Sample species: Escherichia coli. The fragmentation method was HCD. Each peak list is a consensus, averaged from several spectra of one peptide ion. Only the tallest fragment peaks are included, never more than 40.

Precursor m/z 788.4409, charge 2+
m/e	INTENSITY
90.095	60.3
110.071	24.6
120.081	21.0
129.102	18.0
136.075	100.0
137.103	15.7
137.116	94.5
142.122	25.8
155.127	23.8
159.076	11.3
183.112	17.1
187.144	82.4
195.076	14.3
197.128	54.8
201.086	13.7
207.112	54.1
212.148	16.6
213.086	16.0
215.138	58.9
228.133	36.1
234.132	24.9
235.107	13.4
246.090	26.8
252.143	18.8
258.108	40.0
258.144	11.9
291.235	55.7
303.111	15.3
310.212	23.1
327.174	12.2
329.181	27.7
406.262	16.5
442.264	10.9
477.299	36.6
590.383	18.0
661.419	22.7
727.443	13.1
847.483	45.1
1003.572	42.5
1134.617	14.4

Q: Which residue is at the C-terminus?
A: It is lysine (K).

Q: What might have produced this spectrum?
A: ITLNMGVGEAIADK[+8.0142]K[+8.0142] 99%

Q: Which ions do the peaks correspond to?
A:
137.116: y1-18
155.127: y1
187.144: a2
197.128: b2-18
201.086: internal EA
215.138: b2
228.133: internal LN
246.090: internal NM
252.143: internal DK[+8.0142]
258.108: internal GEA
291.235: y2
303.111: internal NMG
310.212: b3-18
329.181: internal TLN
406.262: y3
442.264: b4
477.299: y4
590.383: y5
661.419: y6
847.483: y8
1003.572: y10
1134.617: y11